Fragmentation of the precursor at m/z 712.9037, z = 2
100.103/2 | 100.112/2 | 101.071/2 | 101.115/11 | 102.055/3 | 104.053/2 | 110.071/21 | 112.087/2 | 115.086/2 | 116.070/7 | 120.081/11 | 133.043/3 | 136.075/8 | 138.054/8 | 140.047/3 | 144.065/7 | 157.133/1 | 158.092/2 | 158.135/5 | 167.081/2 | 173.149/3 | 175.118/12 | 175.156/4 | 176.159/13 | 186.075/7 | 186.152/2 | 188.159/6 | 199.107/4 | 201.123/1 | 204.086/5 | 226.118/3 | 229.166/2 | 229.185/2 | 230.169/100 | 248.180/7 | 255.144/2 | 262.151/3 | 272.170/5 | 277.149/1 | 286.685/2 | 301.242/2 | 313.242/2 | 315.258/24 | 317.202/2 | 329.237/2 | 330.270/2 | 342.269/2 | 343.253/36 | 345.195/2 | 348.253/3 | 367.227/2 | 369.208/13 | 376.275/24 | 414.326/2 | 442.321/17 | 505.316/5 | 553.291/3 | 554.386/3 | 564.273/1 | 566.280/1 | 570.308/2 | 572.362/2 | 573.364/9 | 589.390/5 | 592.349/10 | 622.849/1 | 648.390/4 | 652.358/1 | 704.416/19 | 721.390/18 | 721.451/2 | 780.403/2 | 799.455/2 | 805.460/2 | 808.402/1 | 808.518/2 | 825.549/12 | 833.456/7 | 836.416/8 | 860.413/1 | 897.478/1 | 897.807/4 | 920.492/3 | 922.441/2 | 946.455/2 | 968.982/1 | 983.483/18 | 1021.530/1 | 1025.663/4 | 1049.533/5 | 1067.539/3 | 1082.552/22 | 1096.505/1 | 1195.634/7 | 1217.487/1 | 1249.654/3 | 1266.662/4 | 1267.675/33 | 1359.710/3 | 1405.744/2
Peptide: (tmt)-IVFDESEK(tmt) (prob. 99%)
PTMs: a TMT 6/10/11-plex tag on the N-terminus and a TMT 6/10/11-plex tag on K8; Calculated monoisotopic mass: 1423.7964 Da; Error: -2.5 ppm; Explained intensity: 51%; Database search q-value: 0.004; Source protein: Isoleucine--tRNA ligase, cytoplasmic (NEMVEDRAFT_v1g168885, A7SCA3); Residues: 776-783; Protein's organism: Nematostella vectensis; Precursor neutral mass: 1423.793 Da; Peptide ends: one end was not made by the enzyme; Order not shown by the fragments: none
Assigned peaks:
whole tag 230.169
b_1 343.253
a_1 315.258
y_1 376.275
y_7 1082.552
b_4 704.416
y_6 983.483
y_4 721.390
b_2 442.321
imm(F) 120.081
y_3 592.349
y_5 836.416
b_5 833.456
b_3 589.390
b_7 1049.533
y_2 505.316
imm(E) 102.055
b_6 920.492
a_5 805.460
a_2 414.326
a_7 1021.530

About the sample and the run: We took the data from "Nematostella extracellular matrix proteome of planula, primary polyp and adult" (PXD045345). Species of origin: Nematostella vectensis. Conditions of this sample: material: decellularized mesoglea (extracellular matrix). Protein digestion was performed with trypsin. Recorded on Q Exactive.